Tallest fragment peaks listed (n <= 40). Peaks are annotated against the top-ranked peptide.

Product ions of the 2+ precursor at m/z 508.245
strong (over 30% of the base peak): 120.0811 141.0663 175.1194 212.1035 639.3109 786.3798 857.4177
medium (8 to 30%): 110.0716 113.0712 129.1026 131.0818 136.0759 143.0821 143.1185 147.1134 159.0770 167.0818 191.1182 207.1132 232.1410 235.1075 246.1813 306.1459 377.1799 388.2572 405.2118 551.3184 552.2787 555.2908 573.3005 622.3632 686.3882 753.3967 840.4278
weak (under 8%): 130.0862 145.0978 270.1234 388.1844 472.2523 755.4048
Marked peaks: y1 +R 175.1194, y3 +TE 405.2118, y4 +F 552.2787, y5 +S 639.3109, y6 +F 786.3798, y7 +A 857.4177, b2 +GT 159.0770, b4 +AF 377.1799, y3-NH3 388.1844, b2-H2O 141.0663, b3-H2O 212.1035, a2 131.0818, FS-CO internal 207.1132, FS internal 235.1075, AFS internal 306.1459, F immonium 120.0811
Plausible peptides:
#1 GTAFSFTER, confident
Calculated mass: 1014.4771 Da
Share of listed intensity explained: 63%
Cleavages seen: 6 of 8
Residues the ladder does not order: G1-T2, T7-E8

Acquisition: Enzyme: trypsin. Ion dissociation was performed by HCD.